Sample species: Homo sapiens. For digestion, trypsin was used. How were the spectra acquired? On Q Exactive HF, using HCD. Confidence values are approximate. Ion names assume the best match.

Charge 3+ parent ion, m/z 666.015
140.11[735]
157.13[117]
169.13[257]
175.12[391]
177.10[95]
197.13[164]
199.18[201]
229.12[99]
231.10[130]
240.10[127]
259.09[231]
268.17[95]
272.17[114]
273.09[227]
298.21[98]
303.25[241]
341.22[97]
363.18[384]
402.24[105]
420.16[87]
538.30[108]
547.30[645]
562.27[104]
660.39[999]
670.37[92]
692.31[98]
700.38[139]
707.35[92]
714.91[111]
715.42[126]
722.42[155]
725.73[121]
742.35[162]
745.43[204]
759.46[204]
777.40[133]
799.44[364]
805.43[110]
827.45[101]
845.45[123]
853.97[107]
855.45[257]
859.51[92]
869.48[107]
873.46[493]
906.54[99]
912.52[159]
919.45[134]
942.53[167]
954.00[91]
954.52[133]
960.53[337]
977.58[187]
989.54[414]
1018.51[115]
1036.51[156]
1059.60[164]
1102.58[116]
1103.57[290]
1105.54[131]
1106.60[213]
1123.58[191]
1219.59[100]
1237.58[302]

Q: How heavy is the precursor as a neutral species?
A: It comes to 1995.023 Da, via (m/z − 1.00728) × 3.

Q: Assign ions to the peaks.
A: [(660.39, "y5"), (547.30, "y4"), (175.12, "y1"), (363.18, "y3"), (960.53, "y8"), (1237.58, "b10"), (855.45, "b7-H2O"), (259.09, "b2"), (759.46, "y6"), (742.35, "b6-H2O"), (1036.51, "b8"), (1105.54, "b9-H2O"), (231.10, "a2"), (1018.51, "b8-H2O"), (869.48, "y14 2+"), (1219.59, "b10-H2O"), (298.21, "int. IK[+56.0262]")]

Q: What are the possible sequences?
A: EEFRPTIYSNVIK[+56.0262]GMR [0.90]

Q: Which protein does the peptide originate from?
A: Guanine nucleotide-binding protein subunit alpha-13 (GNA13, Q14344), residues 82 to 97.